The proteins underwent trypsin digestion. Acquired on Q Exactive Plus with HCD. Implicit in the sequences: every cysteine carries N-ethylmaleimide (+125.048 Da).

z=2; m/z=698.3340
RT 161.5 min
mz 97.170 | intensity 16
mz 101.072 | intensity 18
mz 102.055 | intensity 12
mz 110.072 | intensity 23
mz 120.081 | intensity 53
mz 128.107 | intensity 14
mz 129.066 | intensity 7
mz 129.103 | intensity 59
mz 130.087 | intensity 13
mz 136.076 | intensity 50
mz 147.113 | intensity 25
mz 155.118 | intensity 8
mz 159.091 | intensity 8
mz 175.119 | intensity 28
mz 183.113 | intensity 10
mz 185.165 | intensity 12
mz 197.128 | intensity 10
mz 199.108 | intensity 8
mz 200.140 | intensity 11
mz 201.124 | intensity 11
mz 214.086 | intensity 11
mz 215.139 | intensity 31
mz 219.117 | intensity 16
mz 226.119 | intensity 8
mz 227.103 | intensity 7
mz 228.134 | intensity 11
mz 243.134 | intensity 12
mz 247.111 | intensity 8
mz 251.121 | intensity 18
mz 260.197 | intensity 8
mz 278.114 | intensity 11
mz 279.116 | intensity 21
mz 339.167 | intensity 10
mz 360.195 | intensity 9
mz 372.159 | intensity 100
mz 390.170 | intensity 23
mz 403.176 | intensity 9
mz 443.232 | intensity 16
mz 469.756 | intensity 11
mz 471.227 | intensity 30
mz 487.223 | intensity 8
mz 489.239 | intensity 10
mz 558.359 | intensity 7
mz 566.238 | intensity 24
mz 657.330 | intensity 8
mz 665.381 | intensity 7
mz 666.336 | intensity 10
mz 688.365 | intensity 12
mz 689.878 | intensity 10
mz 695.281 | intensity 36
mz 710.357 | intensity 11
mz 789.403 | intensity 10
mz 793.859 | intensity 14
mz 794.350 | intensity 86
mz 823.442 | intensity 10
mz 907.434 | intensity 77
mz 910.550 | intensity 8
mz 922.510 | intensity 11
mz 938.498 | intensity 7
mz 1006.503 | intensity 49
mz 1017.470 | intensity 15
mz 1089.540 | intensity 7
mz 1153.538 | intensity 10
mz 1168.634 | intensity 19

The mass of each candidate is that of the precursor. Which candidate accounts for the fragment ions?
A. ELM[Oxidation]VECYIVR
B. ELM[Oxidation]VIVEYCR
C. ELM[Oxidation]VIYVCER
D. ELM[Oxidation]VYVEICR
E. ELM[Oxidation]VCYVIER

B

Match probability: 0.99
Ion assignments: 175.119 [y1]; 403.176 [y2]; 566.238 [y3]; 695.281 [y4]; 794.350 [y5]; 907.434 [y6]; 1006.503 [y7]; 1153.538 [y8]; 243.134 [b2]; 390.170 [b3]; 489.239 [b4]; 1089.540 [y8-CH4SO]; 372.159 [b3-H2O]; 471.227 [b4-H2O]; 102.055 [a1]; 215.139 [a2]; 666.336 [precursor-CH4SO^2+]; 219.117 [internal M[Oxidation]V-CO]; 247.111 [internal M[Oxidation]V]; 360.195 [internal LM[Oxidation]V]; 136.076 [Imm-Y]